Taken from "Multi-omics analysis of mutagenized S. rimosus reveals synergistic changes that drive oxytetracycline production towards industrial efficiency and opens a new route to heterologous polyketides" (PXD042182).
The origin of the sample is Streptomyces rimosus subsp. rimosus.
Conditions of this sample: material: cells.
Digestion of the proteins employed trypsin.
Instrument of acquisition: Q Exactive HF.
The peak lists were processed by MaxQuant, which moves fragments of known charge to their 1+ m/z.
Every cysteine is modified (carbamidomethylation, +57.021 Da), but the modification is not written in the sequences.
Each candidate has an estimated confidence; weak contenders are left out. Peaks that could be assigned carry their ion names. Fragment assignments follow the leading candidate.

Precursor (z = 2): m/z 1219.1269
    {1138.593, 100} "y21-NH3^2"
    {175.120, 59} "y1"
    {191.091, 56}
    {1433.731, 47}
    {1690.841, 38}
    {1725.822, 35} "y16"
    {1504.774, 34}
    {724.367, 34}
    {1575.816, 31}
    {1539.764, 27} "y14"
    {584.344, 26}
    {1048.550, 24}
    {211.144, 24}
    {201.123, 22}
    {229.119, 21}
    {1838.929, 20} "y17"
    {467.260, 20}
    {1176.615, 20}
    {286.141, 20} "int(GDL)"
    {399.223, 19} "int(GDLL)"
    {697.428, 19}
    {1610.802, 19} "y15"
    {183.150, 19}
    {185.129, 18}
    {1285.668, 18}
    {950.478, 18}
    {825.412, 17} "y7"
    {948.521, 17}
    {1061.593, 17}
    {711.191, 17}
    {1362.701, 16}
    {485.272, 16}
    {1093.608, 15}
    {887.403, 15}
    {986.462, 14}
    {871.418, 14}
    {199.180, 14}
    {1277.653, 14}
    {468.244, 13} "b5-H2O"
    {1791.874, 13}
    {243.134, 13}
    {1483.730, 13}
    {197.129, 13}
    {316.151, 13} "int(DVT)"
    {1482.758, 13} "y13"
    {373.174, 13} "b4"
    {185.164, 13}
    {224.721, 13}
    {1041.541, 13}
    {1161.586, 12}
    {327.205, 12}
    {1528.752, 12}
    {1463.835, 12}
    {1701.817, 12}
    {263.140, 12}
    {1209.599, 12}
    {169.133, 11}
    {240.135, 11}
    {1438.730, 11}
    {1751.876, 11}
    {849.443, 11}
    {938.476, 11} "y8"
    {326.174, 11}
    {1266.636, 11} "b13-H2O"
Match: SGDLLLLDAGVETNTLYTADVTR, fairly confident
Molecular formula: C105H173N27O39
Monoisotopic mass: 2436.2384 Da
Cleavages seen: 9 of 22
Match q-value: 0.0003
Protein: Xaa-Pro aminopeptidase (pepPI, A0ABY3Z1R9)
Protein positions: 297-319
Protein's organism: Streptomyces rimosus